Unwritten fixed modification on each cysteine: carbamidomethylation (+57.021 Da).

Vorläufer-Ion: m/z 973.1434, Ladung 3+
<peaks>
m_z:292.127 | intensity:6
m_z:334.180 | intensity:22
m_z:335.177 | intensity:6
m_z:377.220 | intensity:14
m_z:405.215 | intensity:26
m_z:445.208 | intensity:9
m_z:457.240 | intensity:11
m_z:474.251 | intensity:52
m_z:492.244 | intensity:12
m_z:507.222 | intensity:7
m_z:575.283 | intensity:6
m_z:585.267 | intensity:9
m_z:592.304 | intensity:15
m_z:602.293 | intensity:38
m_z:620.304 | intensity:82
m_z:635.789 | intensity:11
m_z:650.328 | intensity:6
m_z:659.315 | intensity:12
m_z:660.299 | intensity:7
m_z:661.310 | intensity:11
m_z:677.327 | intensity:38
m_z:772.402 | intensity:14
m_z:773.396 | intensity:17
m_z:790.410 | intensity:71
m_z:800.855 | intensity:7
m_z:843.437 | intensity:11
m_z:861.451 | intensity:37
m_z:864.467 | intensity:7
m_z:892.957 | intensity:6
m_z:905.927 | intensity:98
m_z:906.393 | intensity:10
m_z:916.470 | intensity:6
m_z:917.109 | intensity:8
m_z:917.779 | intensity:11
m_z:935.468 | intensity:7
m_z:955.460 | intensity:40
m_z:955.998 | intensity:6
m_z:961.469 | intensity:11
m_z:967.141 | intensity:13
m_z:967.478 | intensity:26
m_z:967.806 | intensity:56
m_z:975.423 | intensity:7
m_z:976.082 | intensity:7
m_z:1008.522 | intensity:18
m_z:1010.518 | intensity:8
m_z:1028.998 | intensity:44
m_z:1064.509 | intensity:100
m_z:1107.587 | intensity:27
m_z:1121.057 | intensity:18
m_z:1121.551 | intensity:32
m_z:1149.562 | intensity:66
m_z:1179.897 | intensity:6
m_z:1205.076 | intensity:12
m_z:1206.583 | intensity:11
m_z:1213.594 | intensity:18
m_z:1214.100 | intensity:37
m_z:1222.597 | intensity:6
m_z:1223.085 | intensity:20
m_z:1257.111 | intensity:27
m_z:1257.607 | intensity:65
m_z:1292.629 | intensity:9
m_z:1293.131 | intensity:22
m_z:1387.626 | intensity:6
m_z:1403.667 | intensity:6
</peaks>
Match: none found
Neutral mass: 2916.408 Da

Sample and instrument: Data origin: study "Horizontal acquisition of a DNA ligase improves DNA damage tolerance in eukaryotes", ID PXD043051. This one is from Adineta vaga. Proteolysis: trypsin. Instrument | timsTOF Pro.